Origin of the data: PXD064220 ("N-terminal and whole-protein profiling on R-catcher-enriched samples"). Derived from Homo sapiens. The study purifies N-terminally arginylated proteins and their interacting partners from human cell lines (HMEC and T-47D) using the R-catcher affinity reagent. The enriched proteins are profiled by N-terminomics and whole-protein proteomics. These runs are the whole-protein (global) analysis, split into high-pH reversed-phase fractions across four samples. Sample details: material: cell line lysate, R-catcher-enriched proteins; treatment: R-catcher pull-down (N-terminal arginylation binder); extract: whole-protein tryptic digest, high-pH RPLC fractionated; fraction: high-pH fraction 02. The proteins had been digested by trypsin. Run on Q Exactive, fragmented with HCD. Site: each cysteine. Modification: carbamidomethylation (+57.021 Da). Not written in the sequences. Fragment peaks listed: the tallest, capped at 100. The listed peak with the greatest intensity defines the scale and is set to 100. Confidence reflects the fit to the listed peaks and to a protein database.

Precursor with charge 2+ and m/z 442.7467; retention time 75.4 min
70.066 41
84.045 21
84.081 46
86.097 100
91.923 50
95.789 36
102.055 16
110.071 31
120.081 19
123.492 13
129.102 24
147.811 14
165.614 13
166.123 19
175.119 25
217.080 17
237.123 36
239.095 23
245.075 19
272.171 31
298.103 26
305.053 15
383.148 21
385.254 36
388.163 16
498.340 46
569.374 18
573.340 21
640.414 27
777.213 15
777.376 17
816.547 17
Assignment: EDAALLPR - high, 99%
Calculated monoisotopic mass: 883.4763 Da
Error: +2.8 ppm
Cleavages seen: 6 of 7
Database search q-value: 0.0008
Source protein: Killer cell lectin-like receptor subfamily G member 2 (KLRG2, A4D1S0)
Protein's organism: Homo sapiens
Peak annotations: P immonium at 70.066, E-H2O immonium at 84.045, L/I immonium at 86.097, a1 at 102.055, y1 at 175.119, a2 at 217.080, b2 at 245.075, y2 at 272.171, b3-H2O at 298.103, y3 at 385.254, y4 at 498.340, y5 at 569.374, y6 at 640.414